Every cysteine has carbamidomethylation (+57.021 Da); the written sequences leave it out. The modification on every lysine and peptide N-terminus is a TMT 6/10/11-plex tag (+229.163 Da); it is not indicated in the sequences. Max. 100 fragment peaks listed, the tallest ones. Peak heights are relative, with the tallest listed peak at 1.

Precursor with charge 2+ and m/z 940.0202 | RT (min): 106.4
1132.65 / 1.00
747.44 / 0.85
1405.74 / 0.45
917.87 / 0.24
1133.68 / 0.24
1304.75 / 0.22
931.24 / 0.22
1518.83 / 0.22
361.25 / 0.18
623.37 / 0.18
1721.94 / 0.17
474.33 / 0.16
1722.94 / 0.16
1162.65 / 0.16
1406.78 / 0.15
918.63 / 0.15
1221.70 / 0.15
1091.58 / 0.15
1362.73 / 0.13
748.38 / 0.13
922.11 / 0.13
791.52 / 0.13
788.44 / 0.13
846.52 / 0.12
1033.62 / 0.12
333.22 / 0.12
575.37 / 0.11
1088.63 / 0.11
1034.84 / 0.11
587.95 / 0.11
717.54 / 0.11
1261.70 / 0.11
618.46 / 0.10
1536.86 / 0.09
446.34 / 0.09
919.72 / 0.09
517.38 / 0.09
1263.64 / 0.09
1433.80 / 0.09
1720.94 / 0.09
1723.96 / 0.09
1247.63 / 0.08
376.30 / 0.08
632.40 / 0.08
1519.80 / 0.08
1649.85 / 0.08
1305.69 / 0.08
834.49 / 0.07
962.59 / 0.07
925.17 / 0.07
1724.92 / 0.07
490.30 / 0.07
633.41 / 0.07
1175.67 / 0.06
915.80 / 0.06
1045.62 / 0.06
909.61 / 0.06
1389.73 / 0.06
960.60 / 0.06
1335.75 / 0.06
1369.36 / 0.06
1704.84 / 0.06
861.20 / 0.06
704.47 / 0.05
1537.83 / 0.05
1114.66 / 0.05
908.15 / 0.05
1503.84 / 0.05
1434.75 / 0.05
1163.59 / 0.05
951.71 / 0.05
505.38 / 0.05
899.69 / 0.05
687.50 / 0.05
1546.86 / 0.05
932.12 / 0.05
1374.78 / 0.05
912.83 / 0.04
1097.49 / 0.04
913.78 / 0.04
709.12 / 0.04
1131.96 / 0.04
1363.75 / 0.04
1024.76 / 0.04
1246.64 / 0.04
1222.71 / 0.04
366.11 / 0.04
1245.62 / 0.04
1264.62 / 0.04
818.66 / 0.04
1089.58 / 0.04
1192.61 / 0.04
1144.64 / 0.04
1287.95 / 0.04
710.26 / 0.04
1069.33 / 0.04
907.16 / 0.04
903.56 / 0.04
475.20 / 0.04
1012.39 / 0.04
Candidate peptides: {"LFQVENQSAQEK": "almost certain"}
Modified residues: only the fixed ones; Elemental formula: C77[13C]8H137N19[15N]2O26; Mass error: +0.3 ppm; Explained intensity: 23%; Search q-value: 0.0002; Species: Homo sapiens; Observed mass: 1878.026 Da
Fragment ions: y_1 +K at 376.30 | y_2 +E at 505.38 | y_4 +AQ at 704.47 | y_5 +S at 791.52 | y_7 +NQ at 1033.62 | y_7++ at 517.38 | y_8 +E at 1162.65 | y_9 +V at 1261.70 | y_10 +Q at 1389.73 | y_11 +F at 1536.86 | b_2 +LF at 490.30 | b_3 +Q at 618.46 | b_4 +V at 717.54 | b_5 +E at 846.52 | b_6 +N at 960.60 | b_7 +Q at 1088.63 | b_8 +S at 1175.67 | b_9 +A at 1246.64 | b_10 +Q at 1374.78 | b_11 +E at 1503.84 | y_4-NH3 at 687.50 | y_8-H2O at 1144.64 | y_11-H2O at 1518.83 | a_5 at 818.66 | p-H2O++ at 931.24 | b_7 isotope at 1089.58 | y_8 isotope at 1163.59 | y_11 isotope at 1537.83

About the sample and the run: The sample analysed here came from Homo sapiens. Protein cleavage by trypsin. Fragment spectra were generated by CID and measured on Orbitrap Fusion. The fragment scans are low resolution (about ±0.5 m/z).